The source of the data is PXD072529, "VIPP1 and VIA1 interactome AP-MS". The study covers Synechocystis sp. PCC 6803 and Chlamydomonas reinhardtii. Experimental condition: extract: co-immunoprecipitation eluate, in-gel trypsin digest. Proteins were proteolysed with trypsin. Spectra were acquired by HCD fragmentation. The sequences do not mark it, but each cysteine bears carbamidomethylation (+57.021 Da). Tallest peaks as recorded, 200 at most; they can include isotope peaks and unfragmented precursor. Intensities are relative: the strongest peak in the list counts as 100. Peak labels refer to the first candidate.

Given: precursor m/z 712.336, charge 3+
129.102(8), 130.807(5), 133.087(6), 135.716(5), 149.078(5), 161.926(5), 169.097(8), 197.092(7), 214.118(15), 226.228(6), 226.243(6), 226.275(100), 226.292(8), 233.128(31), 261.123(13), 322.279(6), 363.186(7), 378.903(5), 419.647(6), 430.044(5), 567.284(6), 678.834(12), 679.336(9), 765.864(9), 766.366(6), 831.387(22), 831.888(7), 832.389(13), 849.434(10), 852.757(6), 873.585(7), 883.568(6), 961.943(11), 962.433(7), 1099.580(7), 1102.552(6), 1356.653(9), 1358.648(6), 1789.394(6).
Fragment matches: 363.186 is y(3), 849.434 is y(7), 1099.580 is y(9), 1356.653 is y(11), 678.834 is y(11)(2+), 765.864 is y(13)(2+), 831.387 is y(14)(2+), 214.118 is b(2), 129.102 is y(1)-H2O, 197.092 is b(2)-NH3, 679.336 is y(11)(2+) isotope, 766.366 is y(13)(2+) isotope, 831.888 is y(14)(2+) isotope, 832.389 is y(14)(2+) 2nd isotope
Likeliest peptide: VNPYMSSPCHIELMISEK
Certainty: fairly confident
Other possibilities: n/a
Modified residues: only the fixed ones | Elemental formula: C92H147N23O29S3 | Monoisotopic mass: 2133.9897 Da | From protein: Uncharacterized protein (CHLRE_13g568900v5, A8HS59) | Position in protein: 138-155 | Neutral mass: 2133.986 Da